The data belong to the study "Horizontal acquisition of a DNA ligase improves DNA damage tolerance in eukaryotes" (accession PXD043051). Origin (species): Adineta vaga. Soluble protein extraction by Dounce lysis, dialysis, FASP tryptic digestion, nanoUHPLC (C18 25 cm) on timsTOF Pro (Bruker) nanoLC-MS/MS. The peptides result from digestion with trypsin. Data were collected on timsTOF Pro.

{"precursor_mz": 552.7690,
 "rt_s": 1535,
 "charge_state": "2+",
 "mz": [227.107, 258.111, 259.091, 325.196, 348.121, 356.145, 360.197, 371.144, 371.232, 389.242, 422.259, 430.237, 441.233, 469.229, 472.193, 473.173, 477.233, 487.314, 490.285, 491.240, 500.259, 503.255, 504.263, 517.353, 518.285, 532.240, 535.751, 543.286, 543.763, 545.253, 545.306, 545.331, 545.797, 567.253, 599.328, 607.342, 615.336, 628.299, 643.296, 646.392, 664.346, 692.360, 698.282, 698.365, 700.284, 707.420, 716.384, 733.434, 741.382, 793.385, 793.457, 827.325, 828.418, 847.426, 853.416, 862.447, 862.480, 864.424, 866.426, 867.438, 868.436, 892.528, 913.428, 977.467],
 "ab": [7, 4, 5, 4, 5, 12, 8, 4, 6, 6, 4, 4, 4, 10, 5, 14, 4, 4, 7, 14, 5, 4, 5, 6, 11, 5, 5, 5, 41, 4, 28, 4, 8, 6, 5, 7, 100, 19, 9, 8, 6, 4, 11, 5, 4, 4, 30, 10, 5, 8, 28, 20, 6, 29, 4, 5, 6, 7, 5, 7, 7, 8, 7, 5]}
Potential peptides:
* QEMTPEELK (prob. 0.99)
Mass error: +5.9 ppm
Matched intensity: 48%
Cleavages seen: 5 of 8
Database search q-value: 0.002
Measured neutral mass: 1103.523 Da
Interpreted peaks: 258.111 b2 | 259.091 int. EE | 356.145 int. PEE | 371.144 b3-H2O | 371.232 y3-H2O | 389.242 y3 | 469.229 int. PEEL | 472.193 b4-H2O | 473.173 b4-NH3 | 518.285 y4 | 543.763 p-H2O++ | 615.336 y5 | 698.282 b6-H2O | 698.365 y6-H2O | 716.384 y6 | 827.325 b7-H2O | 847.426 y7